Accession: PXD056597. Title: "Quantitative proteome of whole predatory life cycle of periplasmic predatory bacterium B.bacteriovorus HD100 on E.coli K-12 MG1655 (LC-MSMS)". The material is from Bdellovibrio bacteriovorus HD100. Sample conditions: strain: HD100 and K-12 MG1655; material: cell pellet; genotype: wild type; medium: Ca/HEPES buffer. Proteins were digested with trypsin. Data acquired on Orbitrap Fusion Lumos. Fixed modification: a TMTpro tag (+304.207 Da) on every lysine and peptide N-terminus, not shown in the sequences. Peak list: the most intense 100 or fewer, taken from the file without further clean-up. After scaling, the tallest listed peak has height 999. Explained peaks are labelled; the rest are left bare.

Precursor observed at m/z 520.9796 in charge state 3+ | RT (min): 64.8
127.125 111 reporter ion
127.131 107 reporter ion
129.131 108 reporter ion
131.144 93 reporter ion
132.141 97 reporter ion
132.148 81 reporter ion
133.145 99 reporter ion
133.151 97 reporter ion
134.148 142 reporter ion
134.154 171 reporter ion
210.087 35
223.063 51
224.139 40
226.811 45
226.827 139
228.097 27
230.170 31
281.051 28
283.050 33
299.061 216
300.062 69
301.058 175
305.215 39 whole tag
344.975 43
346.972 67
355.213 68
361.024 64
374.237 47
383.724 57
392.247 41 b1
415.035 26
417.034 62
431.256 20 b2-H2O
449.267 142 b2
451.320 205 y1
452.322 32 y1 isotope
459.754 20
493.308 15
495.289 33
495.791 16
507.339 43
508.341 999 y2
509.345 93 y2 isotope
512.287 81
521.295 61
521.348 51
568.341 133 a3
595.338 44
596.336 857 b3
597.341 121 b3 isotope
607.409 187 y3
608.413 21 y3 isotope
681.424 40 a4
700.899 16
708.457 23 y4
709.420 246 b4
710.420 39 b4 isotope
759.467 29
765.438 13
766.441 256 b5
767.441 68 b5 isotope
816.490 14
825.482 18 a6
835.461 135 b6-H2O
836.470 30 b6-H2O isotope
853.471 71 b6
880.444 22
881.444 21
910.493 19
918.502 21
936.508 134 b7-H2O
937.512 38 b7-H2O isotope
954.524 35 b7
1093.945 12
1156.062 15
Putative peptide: SGFLGSTVGK, probability 0.99
Monoisotopic mass: 1559.9168 Da; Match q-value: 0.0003; Protein match: Putative cytochrome B subunit (sdhC, Q6MRQ1); Location: 2-11; Species: Bdellovibrio bacteriovorus; Observed mass: 1559.917 Da; Order not fixed by the main ion series: none